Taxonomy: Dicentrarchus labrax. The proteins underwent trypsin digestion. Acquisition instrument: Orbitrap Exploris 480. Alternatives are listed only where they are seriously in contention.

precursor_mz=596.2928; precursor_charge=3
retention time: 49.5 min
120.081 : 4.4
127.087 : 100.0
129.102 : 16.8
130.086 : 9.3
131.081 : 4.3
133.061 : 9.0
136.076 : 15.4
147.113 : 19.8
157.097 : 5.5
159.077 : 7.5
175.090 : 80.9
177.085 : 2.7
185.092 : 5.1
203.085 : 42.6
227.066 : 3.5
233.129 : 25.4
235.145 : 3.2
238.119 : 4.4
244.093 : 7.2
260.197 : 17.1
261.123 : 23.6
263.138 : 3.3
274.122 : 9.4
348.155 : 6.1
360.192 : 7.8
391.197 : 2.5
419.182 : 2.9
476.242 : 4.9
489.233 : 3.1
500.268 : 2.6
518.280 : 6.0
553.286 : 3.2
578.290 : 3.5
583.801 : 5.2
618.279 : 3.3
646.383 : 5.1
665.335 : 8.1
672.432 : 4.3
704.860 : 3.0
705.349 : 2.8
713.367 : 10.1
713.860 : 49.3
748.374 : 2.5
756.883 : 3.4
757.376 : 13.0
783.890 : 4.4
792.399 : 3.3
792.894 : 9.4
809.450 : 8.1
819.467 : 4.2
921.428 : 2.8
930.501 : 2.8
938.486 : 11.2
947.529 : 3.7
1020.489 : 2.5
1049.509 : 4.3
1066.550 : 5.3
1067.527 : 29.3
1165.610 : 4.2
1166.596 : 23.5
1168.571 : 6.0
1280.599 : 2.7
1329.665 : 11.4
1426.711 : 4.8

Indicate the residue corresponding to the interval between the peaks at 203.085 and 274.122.
Here the gap is 71.037, a match for alanine (A) with its residue mass of 71.037.

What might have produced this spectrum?
AMASPYVEEYKEQ[Deamidated]LK (prob. 0.98)

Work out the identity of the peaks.
y1 = 147.11, y2 = 260.20, y4 = 518.28, y5 = 646.38, y7 = 938.49, y8 = 1067.53, y9 = 1166.60, y9^2 = 583.80, y10 = 1329.67, y10^2 = 665.34, y11 = 1426.71, y11^2 = 713.86, y12^2 = 757.38, y13^2 = 792.89, b2 = 203.09, b3 = 274.12, y1-H2O = 129.10, y1-NH3 = 130.09, y4-H2O = 500.27, y8-H2O = 1049.51, y11-H2O^2 = 704.86, y11-NH3^2 = 705.35, y12-H2O^2 = 748.37, y13-H2O^2 = 783.89, a2 = 175.09, internal-AS-CO = 131.08, internal-SP-CO = 157.10, internal-AS = 159.08, internal-SP = 185.09, internal-PY-CO = 233.13, internal-YV-CO = 235.15, internal-PY = 261.12, internal-YV = 263.14, internal-SPY = 348.16, internal-PYV = 360.19, internal-PYVE = 489.23, internal-PYVEE = 618.28, immonium Y = 136.08

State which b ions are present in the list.
b2 and b3.

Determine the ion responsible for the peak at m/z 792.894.
For m/z 792.894, the assignment is y13^2: the last 13 residues (ASPYVEEYKEQLK), charge 2+.

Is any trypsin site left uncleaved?
1, located after K11.

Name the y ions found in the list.
y1, y2, y4, y5, y7, y8, y9, y10, y11, y12 and y13.